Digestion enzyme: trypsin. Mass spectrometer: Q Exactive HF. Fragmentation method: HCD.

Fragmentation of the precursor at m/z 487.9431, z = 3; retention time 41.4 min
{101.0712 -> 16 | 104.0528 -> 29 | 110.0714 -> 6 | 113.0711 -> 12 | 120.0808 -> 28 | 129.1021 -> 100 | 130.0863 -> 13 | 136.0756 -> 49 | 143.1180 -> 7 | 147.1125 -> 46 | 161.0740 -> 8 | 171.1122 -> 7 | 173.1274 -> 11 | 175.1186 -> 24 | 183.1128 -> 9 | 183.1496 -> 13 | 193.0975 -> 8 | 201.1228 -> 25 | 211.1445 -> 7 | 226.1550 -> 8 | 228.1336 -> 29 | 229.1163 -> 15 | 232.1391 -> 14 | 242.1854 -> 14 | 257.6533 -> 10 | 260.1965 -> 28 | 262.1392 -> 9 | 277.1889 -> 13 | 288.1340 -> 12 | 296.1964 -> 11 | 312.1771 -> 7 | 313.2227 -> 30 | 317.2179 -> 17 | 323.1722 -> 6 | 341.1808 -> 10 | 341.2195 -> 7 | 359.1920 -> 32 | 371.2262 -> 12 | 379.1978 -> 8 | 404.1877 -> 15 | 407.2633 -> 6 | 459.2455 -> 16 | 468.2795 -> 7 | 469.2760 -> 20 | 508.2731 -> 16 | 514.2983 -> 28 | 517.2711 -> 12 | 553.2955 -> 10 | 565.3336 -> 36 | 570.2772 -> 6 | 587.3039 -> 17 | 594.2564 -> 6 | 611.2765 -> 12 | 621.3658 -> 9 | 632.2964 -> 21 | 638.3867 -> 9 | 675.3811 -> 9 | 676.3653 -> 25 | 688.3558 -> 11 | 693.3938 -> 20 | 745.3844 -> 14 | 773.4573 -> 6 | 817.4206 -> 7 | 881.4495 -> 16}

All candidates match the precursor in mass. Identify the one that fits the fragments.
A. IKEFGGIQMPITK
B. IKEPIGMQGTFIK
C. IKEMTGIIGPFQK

B. In terms of matched b and y ions, the counts are 3 for A, 10 for B and 3 for C.

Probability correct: 0.99
Ion assignments: y(1)+ (147.11); y(2)+ (260.20); y(3)+ (407.26); y(5)+ (565.33); y(6)+ (693.39); y(8)+ (881.45); b(2)+ (242.19); b(3)+ (371.23); b(4)+ (468.28); b(6)+ (638.39); y(1)-H2O+ (129.10); y(1)-NH3+ (130.09); y(6)-H2O+ (675.38); y(6)-NH3+ (676.37); b(6)-NH3+ (621.37); imm(Q) (101.07); imm(M) (104.05); imm(F) (120.08)